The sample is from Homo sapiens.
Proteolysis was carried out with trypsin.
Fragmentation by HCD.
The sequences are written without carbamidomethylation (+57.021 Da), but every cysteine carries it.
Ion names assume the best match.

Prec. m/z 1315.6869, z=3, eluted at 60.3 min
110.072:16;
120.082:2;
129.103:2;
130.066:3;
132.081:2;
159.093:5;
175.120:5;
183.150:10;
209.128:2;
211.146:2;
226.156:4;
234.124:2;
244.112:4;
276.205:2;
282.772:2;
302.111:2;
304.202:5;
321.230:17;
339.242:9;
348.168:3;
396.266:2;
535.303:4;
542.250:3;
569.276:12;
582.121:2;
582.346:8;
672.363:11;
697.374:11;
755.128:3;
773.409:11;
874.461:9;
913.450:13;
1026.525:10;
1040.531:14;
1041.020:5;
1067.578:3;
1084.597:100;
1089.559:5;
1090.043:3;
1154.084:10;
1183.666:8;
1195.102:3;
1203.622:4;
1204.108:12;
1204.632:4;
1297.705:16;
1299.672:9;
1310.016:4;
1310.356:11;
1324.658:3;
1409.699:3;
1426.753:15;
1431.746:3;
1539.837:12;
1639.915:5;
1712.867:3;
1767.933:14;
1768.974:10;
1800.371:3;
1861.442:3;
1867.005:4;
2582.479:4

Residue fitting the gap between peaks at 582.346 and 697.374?
The two peaks differ by 115.028; this matches aspartate (D), residue mass 115.027.

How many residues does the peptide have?
The peptide has 34 residues.

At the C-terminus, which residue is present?
R = arginine.

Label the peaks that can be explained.
y1 +R = 175.12 | y4 +NFV = 535.30 | y5 +H = 672.36 | y6 +T = 773.41 | y7 +T = 874.46 | y9 +PL = 1084.60 | y10 +V = 1183.67 | y11 +N = 1297.71 | y12 +E = 1426.75 | y13 +L = 1539.84 | y15 +EV = 1767.93 | y16 +V = 1867.01 | b2 +KP = 226.16 | b3 +I = 339.24 | b4 +G = 396.27 | b5 +W = 582.35 | b6 +D = 697.37 | b8 +TD = 913.45 | b9 +I = 1026.53 | b19++ = 1089.56 | b20++ +E = 1154.08 | b21++ +V = 1203.62 | b23++ +LE = 1324.66 | y9-NH3 = 1067.58 | b2-NH3 = 209.13 | b3-H2O = 321.23 | b21-NH3++ = 1195.10 | parent-NH3+++ = 1310.02 | internal PI-CO = 183.15 | internal PI = 211.15 | internal GW = 244.11 | internal PIGWD = 569.28 | immonium H = 110.07 | immonium F = 120.08 | immonium W = 159.09 | parent-NH3+++ isotope = 1310.36

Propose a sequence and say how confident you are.
KPIGWDTDISWLTGEELHVEVLENVPLTTHNFVR
How sure: 0.99
Lower-ranked matches: none found

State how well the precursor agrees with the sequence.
+7.1 ppm, based on a calculated m/z of 1315.6776.

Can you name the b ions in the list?
b2, b3, b4, b5, b6, b8, b9, b19, b20, b21 and b23.